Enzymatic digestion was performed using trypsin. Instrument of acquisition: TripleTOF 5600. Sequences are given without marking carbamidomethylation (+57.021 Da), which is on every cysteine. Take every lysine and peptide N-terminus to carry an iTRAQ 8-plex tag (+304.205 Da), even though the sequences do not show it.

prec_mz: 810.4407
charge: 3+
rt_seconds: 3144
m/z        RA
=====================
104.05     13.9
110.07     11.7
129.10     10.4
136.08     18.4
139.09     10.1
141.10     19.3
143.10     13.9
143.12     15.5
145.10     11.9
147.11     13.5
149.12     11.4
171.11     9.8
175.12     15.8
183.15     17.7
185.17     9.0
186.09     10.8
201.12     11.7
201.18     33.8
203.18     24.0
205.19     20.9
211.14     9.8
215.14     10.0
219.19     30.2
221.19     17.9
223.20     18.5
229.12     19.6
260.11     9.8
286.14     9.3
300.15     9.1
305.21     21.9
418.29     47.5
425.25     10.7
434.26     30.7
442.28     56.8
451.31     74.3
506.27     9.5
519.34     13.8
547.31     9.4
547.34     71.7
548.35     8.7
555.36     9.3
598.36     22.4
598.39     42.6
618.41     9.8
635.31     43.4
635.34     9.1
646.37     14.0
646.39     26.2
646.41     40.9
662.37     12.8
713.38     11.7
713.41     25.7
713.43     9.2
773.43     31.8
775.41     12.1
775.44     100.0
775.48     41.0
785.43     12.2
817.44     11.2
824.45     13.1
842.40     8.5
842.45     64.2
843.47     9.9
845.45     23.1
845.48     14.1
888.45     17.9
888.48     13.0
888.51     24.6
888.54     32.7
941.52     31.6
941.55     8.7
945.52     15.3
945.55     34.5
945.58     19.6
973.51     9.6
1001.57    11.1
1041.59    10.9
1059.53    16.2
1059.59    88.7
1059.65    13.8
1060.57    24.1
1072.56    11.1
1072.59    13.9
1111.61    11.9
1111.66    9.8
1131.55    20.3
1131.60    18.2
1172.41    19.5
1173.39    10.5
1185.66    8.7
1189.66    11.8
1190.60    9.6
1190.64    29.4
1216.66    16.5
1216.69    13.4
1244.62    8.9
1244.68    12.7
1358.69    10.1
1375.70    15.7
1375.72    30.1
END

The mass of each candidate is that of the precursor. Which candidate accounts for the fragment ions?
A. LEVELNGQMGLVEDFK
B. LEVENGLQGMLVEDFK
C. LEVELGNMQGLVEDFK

(C)
Totals of matched b and y ions: 13 for A, 13 for B and 15 for C.

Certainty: very strong, 99%
Identified fragments: 451.31 = y1 | 598.39 = y2 | 713.41 = y3 | 842.45 = y4 | 941.52 = y5 | 1111.61 = y7 | 418.29 = b1 | 547.34 = b2 | 646.41 = b3 | 775.44 = b4 | 888.54 = b5 | 945.55 = b6 | 1059.59 = b7 | 1190.64 = b8 | 1375.72 = b10 | 824.45 = y4-H2O | 547.31 = y7-H2O++ | 1041.59 = b7-H2O | 1358.69 = b10-NH3 | 519.34 = a2 | 618.41 = a3 | 300.15 = internal-ELG | 104.05 = immonium M | 305.21 = tag ion